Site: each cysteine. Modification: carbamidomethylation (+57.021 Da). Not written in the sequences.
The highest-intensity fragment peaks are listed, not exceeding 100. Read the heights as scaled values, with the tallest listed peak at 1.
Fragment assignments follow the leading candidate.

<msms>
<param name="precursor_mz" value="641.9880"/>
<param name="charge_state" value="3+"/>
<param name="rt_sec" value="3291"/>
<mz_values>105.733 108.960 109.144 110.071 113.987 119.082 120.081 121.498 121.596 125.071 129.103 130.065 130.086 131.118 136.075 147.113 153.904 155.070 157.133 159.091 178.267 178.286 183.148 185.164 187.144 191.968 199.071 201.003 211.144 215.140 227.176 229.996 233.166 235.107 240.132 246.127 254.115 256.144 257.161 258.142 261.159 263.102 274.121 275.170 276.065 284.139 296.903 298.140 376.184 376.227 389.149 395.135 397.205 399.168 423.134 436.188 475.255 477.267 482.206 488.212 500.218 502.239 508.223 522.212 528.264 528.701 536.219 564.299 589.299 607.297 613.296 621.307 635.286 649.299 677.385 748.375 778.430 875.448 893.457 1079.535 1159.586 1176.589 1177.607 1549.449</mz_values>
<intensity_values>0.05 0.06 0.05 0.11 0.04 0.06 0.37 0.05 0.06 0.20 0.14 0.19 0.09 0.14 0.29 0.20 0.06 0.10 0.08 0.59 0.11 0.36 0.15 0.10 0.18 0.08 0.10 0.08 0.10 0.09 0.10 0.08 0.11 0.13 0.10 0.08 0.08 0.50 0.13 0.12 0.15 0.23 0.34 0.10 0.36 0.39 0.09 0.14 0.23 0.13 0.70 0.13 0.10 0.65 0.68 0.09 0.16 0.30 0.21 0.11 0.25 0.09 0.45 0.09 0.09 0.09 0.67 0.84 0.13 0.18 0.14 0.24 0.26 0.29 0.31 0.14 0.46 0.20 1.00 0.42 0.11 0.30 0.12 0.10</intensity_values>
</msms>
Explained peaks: [(147.113, "y1 +K"), (275.170, "y2 +Q"), (477.267, "y4 +TT"), (564.299, "y5 +S"), (677.385, "y6 +L"), (778.430, "y7 +T"), (893.457, "y8 +D"), (1079.535, "y9 +W"), (1176.589, "y10 +P"), (274.121, "b2 +LC"), (389.149, "b3 +D"), (536.219, "b4 +F"), (649.299, "b5 +I"), (748.375, "b6 +V"), (129.103, "y1-H2O"), (130.086, "y1-NH3"), (257.161, "y2-H2O"), (258.142, "y2-NH3"), (875.448, "y8-H2O"), (246.127, "a2"), (508.223, "a4"), (621.307, "a5"), (187.144, "internal TL-CO"), (215.140, "internal TL"), (233.166, "internal FI-CO"), (235.107, "internal DF-CO"), (256.144, "internal PW-CO"), (261.159, "internal FI"), (263.102, "internal DF"), (276.065, "internal CD"), (284.139, "internal PW"), (376.184, "internal DFI"), (399.168, "internal PWD"), (423.134, "internal CDF"), (475.255, "internal DFIV"), (500.218, "internal PWDT"), (613.296, "internal PWDTL"), (120.081, "immonium F"), (159.091, "immonium W")]
Best hit: LCDFIVPWDTLSTTQK (confidence 0.99)
Monoisotopic mass: 1922.9448 Da
Matched intensity: 71%
Bond coverage: 13 of 15
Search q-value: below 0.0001
Species: Homo sapiens
Stretches of unproven order: L1-C2

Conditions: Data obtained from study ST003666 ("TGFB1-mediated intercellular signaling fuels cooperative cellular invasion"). The sample was sourced from Homo sapiens. The sample: material: conditioned medium; strain: follower subpopulation. The proteins were cleaved with trypsin. Precursors were fragmented using HCD; instrument: Thermo Orbitrap Fusion Lumos Tribrid.